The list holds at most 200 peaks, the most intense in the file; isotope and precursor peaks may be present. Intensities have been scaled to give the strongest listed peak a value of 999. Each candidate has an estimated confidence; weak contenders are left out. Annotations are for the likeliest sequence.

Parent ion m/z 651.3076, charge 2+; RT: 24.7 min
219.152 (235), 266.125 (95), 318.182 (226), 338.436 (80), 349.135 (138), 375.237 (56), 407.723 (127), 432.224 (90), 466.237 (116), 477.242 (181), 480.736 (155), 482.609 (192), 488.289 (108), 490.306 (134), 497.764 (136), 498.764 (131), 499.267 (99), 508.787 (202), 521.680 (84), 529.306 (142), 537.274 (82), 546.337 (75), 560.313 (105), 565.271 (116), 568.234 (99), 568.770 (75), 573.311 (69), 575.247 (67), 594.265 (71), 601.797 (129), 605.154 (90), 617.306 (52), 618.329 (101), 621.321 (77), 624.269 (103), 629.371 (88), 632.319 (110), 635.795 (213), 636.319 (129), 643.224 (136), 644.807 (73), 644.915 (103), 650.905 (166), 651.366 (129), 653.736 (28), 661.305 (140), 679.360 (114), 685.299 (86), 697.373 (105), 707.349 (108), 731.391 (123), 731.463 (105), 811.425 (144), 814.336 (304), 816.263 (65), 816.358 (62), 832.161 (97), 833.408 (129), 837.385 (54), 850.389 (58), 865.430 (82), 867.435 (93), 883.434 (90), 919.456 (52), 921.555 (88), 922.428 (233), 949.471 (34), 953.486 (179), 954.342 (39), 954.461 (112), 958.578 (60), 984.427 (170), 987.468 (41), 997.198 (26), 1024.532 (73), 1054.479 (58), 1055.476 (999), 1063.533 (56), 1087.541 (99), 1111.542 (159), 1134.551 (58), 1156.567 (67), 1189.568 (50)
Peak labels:
a2: 219.15
GHA internal: 266.13
b3: 318.18
y4: 349.14
b10++: 477.24
b5: 488.29
y13-H2O++: 568.77
y8: 685.30
b8: 811.43
y9: 814.34
b10: 953.49
y11: 984.43
b11: 1024.53
y12: 1055.48
b12: 1111.54
Best hit: FVAGLEGHAAASGD
Match confidence: 99%
Precursor error: -3.2 ppm
Matched intensity: 32%
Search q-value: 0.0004
Protein match: Glutamate dehydrogenase/leucine dehydrogenase (CCNA_02164, A0A0H3CBC2)
Taxon: Caulobacter vibrioides
Observed mass: 1300.601 Da

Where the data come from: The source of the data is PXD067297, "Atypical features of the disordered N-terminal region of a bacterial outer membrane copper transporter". The biological source of the sample is Caulobacter vibrioides NA1000. Experimental condition: strain: NA1000; medium: PYE. The enzyme used for digestion was trypsin. Acquisition instrument: timsTOF Pro.